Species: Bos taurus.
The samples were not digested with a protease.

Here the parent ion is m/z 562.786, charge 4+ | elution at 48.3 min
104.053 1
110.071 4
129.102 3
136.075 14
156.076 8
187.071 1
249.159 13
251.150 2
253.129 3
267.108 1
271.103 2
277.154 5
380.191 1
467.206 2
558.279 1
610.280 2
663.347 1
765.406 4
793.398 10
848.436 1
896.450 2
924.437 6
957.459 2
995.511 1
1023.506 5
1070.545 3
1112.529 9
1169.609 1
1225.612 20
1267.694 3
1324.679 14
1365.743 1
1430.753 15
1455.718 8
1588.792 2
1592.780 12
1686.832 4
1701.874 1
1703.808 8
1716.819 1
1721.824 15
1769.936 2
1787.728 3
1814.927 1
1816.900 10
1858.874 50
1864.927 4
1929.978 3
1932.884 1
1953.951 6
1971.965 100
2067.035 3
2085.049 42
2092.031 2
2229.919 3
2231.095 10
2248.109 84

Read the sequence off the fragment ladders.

With a charge of 4+, the precursor at m/z 562.786 amounts to 2247.115 Da as a neutral molecule.

y fragments, read from the C-terminus, starting with one water and one proton (19.018):
y1 156.076: +137.058 = H
y2 271.103: +115.027 = D
y? 896.450: +625.347 = an unassigned stretch
y? 1112.529: +216.079 = possibly C + L/I, or D + T, or E + S (order not shown)
y? 1225.612: +113.083 = L/I
y? 1324.679: +99.067 = V
y? 1455.718: +131.039 = M
y? 1592.780: +137.062 = H
y? 1721.824: +129.044 = E
y? 1858.874: +137.050 = H
y? 1971.965: +113.091 = L/I
y? 2085.049: +113.084 = L/I
MH+ minus the last y ion: 163.07 = Y

b series | from N-terminus | start H+ (1.007):
b2 277.154: +276.147 = possibly L/I + Y (order not shown)
b? 793.398: +516.244 = an unassigned stretch
b? 924.437: +131.039 = M
b? 1023.506: +99.069 = V
b? 1864.927: +841.421 = an unassigned stretch
MH+ - H2O - last b ion: 365.18 = an unassigned stretch

b 1864.927 plus y 896.450 differs from the neutral mass plus two protons by 512.25 = an unassigned stretch
b 1864.927 plus y 271.103 differs from the neutral mass plus two protons by 113.10 = L/I

Together the steps give YLLHEHMVL(216.079 Da)(512.25 Da)LDH, with each open stretch written as its mass. Leu and Ile weigh the same, so both are written L.

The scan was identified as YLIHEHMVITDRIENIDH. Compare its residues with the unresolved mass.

The gap of 216.079 is TD, calculated 216.075.
The gap of 512.25 is RIEN, calculated 512.271.
The whole peptide comes to 2247.111 Da, against 2247.115 measured.

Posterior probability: 0.99
Identified fragments: imm. M (104.053) | imm. H (110.071) | imm. Y (136.075) | y_1 (156.076) | a_2 (249.159) | int IH (251.150) | int HE (267.108) | y_2 (271.103) | b_2 (277.154) | int IHE (380.191) | parent-H2O 4+ (558.279) | a_6 (765.406) | b_6 (793.398) | y_7 (896.450) | b_7 (924.437) | a_8 (995.511) | b_8 (1023.506) | y_9 (1112.529) | y_10 (1225.612) | y_11 (1324.679) | y_12 (1455.718) | y_13 (1592.780) | y_14-H2O (1703.808) | y_14 (1721.824) | y_15 (1858.874) | b_15 (1864.927) | y_16-H2O (1953.951) | y_16 (1971.965) | y_17-H2O (2067.035) | y_17 (2085.049) | parent (2248.109)